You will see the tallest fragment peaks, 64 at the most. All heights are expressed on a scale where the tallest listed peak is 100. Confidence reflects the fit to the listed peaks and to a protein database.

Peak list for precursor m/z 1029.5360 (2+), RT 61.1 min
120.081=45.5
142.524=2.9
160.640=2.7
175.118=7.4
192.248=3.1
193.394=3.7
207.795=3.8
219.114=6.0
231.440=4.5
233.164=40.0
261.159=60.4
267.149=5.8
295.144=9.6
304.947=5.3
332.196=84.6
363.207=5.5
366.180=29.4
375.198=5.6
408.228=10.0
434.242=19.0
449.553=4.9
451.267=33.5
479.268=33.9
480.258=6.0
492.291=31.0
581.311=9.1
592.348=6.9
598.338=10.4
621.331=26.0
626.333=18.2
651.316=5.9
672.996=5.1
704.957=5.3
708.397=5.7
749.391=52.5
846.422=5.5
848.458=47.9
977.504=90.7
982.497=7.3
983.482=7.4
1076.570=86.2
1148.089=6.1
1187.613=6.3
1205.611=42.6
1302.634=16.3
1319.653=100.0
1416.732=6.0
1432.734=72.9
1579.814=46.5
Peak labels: 175.118: y1+, 492.291: y4+, 621.331: y5+, 749.391: y6+, 848.458: y7+, 977.504: y8+, 1076.570: y9+, 1205.611: y10+, 1319.653: y11+, 1432.734: y12+, 1579.814: y13+, 261.159: b2+, 332.196: b3+, 479.268: b4+, 626.333: b5+, 982.497: b8+, 1302.634: y11-NH3+, 233.164: a2+, 451.267: a4+, 598.338: a5+, 219.114: internal AF, 267.149: internal FF-CO, 295.144: internal FF, 366.180: internal AFF, 408.228: internal FFL, 120.081: imm F
Leading candidate: FLAFFLNEVEVQEGFLR (high)
PTMs: none
Molecular formula: C99H144N22O26
Monoisotopic mass: 2057.0622 Da
Precursor error: -2.3 ppm
Protein match: Activating signal cointegrator 1 complex subunit 1 (ASCC1, Q8N9N2)
Protein positions: 164-180
Organism: Homo sapiens
Precursor neutral mass: 2057.057 Da
Order not fixed by the main ion series: F1-L2, G14-L16

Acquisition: Material from Homo sapiens was analysed. Ions fragmented via HCD.